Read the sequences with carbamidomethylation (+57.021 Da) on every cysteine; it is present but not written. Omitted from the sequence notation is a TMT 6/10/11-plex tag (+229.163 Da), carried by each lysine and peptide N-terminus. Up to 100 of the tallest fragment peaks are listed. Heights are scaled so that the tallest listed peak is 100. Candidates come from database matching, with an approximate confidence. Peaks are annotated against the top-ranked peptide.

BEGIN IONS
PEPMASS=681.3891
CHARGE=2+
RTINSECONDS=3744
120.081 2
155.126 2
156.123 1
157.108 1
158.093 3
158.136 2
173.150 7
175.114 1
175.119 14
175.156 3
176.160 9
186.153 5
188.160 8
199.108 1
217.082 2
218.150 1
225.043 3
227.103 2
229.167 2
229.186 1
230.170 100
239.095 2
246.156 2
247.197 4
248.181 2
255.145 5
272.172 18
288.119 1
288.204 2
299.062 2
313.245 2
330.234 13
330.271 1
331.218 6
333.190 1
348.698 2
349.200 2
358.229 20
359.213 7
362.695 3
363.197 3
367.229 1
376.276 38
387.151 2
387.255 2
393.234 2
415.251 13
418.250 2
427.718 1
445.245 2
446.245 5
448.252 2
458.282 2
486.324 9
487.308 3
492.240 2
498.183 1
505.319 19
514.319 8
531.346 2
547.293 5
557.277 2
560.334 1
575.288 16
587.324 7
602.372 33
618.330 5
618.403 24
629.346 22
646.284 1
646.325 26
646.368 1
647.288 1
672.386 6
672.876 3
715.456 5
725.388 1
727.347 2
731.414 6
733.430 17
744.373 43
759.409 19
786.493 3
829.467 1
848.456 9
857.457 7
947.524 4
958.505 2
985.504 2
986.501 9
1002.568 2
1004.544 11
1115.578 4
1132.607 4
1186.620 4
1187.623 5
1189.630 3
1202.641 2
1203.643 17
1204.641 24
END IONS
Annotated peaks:
m/z 230.170: whole tag
m/z 744.373: b5
m/z 376.276: y1
m/z 618.403: y3
m/z 629.346: b4
m/z 358.229: b1
m/z 505.319: y2
m/z 733.430: y4
m/z 415.251: b2
m/z 330.234: a1
m/z 1004.544: y7
m/z 986.501: b7
m/z 848.456: y5
m/z 486.324: a3
m/z 514.319: b3
m/z 857.457: b6
m/z 672.386: precursor-18^2+
m/z 947.524: y6
m/z 672.876: precursor-17^2+
m/z 487.308: y2-18
m/z 387.151: internal-GVDD
m/z 727.347: b5-17
m/z 958.505: a7
m/z 387.255: a2
m/z 829.467: a6
Top hit: QGVDDIEK
Assignment confidence: almost certain
Modified residues: only the fixed ones
Formula: C53[13C]8H102N12[15N]2O20
Monoisotopic mass: 1360.7604 Da
Error: +2.4 ppm
Backbone bonds with an ion: 7 of 7
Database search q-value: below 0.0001
Taxon: Mus musculus
Precursor neutral mass: 1360.764 Da

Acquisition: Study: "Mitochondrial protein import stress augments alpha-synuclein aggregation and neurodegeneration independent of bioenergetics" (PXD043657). The analysed material came from Mus musculus. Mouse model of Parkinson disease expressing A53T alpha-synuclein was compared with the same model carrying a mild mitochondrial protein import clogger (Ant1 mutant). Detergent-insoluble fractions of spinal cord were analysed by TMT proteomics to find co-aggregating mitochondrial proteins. Experimental condition: material: spinal cord, Triton X-100 insoluble fraction; extract: 0.5% Triton X-100 insoluble fraction. The peptides result from digestion with trypsin. Measurements were performed with Orbitrap Fusion Lumos as the instrument.